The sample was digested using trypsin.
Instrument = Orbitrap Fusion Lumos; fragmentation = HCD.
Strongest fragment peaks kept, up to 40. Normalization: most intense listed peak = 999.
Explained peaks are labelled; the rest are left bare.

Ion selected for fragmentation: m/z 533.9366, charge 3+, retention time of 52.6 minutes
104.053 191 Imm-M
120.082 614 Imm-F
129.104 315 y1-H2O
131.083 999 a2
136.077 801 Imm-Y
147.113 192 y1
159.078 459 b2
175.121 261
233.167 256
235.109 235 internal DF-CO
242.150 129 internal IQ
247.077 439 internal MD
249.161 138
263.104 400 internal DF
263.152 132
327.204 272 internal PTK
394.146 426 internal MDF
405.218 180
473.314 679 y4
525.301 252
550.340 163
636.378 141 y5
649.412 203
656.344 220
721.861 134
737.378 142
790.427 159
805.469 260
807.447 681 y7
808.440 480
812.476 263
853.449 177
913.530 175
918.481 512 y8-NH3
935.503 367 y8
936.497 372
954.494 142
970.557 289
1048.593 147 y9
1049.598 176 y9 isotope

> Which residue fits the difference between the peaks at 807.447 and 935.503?
The interval measures 128.056 and matches glutamine (Q), residue mass 128.059.

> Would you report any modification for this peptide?
Nope.

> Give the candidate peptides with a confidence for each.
{"SAMDFIQGNYPTKK": 0.99}

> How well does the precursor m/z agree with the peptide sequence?
Calc. m/z 533.9327, error +7.3 ppm.

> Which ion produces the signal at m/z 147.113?
The annotation at m/z 147.113 is y1, which stands for the last residue (K), charge 1+.